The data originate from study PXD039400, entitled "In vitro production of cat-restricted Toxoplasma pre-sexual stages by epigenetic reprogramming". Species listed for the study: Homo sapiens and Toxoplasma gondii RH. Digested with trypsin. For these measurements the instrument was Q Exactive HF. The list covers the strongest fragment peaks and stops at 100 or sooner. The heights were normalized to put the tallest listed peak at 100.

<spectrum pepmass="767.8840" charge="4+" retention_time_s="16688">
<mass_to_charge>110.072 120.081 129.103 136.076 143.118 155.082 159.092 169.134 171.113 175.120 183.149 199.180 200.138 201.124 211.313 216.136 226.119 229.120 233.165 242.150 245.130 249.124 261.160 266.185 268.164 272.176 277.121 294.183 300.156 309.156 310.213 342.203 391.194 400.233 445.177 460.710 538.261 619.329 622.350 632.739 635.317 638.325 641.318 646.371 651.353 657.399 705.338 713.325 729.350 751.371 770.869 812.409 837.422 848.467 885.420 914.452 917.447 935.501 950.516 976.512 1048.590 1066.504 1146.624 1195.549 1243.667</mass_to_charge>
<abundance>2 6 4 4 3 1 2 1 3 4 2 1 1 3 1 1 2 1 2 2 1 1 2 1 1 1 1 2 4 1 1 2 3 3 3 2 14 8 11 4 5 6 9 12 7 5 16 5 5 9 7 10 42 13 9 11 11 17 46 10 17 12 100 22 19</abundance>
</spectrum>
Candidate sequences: {"SKPGLGDAHAEAFEETQGPPVLWIFSER": "fairly high, 90%"}
Modifications: none
Formula: C139H206N36O43
Calculated monoisotopic mass: 3067.5039 Da
Precursor mass error: +1.0 ppm
Explained intensity: 56%
Backbone bonds with an ion: 11 of 27
Precursor neutral mass: 3067.507 Da
Residues whose order the peaks leave open: S1-K2, P3-L5, G6-F13, E14-G18, P20-V21, S26-E27
Ion assignments: 175.120 = y1, 391.194 = y3, 538.261 = y4, 651.353 = y5, 837.422 = y6, 950.516 = y7, 1146.624 = y9, 1243.667 = y10, 622.350 = y10²⁺, 216.136 = b2, 242.150 = b5²⁺, 641.318 = b13²⁺, 638.325 = b7-NH3, 917.447 = b10-NH3, 143.118 = internal-GL-CO, 155.082 = internal-PG, 171.113 = internal-GL, 233.165 = internal-IF-CO, 249.124 = internal-FE-CO, 261.160 = internal-IF, 268.164 = internal-PGL, 277.121 = internal-FE, 294.183 = internal-PPV, 310.213 = internal-PVL, 110.072 = imm H, 120.081 = imm F, 159.092 = imm W